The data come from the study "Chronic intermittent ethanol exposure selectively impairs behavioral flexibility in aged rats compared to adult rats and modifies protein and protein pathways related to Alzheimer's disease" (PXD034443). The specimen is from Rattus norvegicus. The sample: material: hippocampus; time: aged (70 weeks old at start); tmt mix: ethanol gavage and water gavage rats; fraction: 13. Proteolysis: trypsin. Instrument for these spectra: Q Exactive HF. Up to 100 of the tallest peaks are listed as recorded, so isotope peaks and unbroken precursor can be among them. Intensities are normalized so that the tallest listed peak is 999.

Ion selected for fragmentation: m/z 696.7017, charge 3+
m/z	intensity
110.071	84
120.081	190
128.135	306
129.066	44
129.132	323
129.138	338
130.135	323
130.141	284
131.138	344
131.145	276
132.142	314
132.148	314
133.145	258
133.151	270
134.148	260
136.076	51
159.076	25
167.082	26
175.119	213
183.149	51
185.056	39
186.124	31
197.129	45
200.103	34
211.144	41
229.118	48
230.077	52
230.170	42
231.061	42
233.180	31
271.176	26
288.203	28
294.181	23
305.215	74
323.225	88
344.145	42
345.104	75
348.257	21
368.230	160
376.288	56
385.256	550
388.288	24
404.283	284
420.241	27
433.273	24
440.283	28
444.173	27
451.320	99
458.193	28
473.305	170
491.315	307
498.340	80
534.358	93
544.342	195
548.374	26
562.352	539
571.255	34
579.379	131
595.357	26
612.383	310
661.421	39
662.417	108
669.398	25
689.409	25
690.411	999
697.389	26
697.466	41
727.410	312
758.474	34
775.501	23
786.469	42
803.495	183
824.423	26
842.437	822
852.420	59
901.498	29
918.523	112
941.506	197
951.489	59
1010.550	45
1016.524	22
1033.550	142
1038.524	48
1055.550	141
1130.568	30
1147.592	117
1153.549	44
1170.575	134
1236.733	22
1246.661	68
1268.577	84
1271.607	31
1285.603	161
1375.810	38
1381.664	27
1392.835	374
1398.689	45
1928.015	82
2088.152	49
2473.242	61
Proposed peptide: [+304.2071]-VSAQLDDNVDDNIPLR
ID confidence: very high
Molecular formula: C82[13C]7H147N23[15N]2O32
Calculated mass: 2087.0820 Da
Precursor mass error: +0.6 ppm
Intensity explained: 84%
Bond coverage: 15 of 15
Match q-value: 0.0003
Precursor neutral mass: 2087.083 Da
Residues whose order the peaks leave open: none
Identified fragments: {"690.411": "b4", "842.437": "y7", "385.256": "y3", "562.352": "b3", "131.138": "reporter ion", "129.138": "reporter ion", "130.135": "reporter ion", "129.132": "reporter ion", "132.142": "reporter ion", "132.148": "reporter ion", "727.410": "y6", "612.383": "y5", "491.315": "b2", "128.135": "reporter ion", "130.141": "reporter ion", "404.283": "b1", "131.145": "reporter ion", "133.151": "reporter ion", "134.148": "reporter ion", "133.145": "reporter ion", "175.119": "y1", "941.506": "y8", "544.342": "b3-H2O", "803.495": "b5", "473.305": "b2-H2O", "1285.603": "y11", "368.230": "y3-NH3", "1033.550": "b7", "1055.550": "y9", "1170.575": "y10", "1147.592": "b8", "918.523": "b6", "662.417": "a4", "534.358": "a3", "1268.577": "y11-NH3", "498.340": "y4", "345.104": "int DDN", "305.215": "tag ion", "1246.661": "b9", "376.288": "a1", "230.077": "int DN", "183.149": "int IP-CO", "229.118": "int LD", "1038.524": "y9-NH3", "1398.689": "y12", "1153.549": "y10-NH3", "786.469": "b5-NH3", "231.061": "int DD", "344.145": "int LDD", "211.144": "int IP", "200.103": "int AQ", "1130.568": "b8-NH3", "901.498": "b6-NH3", "288.203": "y2", "1381.664": "y12-NH3", "444.173": "int DDNV", "595.357": "y5-NH3", "271.176": "y2-NH3", "824.423": "y7-H2O", "159.076": "int SA", "775.501": "a5", "1016.524": "b7-NH3"}